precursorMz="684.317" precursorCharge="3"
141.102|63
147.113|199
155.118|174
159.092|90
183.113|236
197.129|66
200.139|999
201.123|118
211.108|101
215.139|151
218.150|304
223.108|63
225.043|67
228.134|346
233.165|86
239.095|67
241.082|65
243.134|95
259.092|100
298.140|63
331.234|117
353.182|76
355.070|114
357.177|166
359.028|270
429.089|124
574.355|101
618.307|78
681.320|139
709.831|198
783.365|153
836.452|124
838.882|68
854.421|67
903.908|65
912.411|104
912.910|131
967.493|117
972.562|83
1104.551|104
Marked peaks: 147.113 y1, 218.150 y2, 331.234 y3, 574.355 y6, 836.452 y8, 967.493 y9, 1104.551 y10, 681.320 y12^2, 709.831 y13^2, 783.365 y14^2, 912.411 y16^2, 228.134 b2, 357.177 b3, 201.123 y2-NH3, 838.882 y15-H2O^2, 211.108 b2-NH3, 200.139 a2, 215.139 int. LE-CO, 241.082 int. EE-H2O, 243.134 int. LE, 259.092 int. EE, 912.910 y16^2 M+1
Leading candidate: NLEEFGPC(cam)HMFDATALAK
ID confidence: 0.99
Modified residues: carbamidomethylation on C8
Theoretical neutral mass: 2049.9288 Da
Share of listed intensity explained: 68%
Cleavages seen: 12 of 17
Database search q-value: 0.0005
From protein: Indolepyruvate oxidoreductase subunit IorB (IOR)(Indolepyruvate ferredoxin oxidoreductase subunit beta) (COPRO5265_1172, B5Y9N3)
Protein positions: 123-140
Taxon: Coprothermobacter proteolyticus
Measured neutral mass: 2049.929 Da

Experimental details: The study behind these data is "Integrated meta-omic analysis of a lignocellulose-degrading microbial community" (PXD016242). Sample conditions: organism: SEM1b microbial consortium (Ruminiclostridium thermocellum, Coprothermobacter proteolyticus, Methanothermobacter thermautotrophicus and others); material: cells from culture; medium: spruce cellulose medium; time: 13 h. The enzyme used for digestion was trypsin. The instrument was Q Exactive, and the fragmentation method was HCD.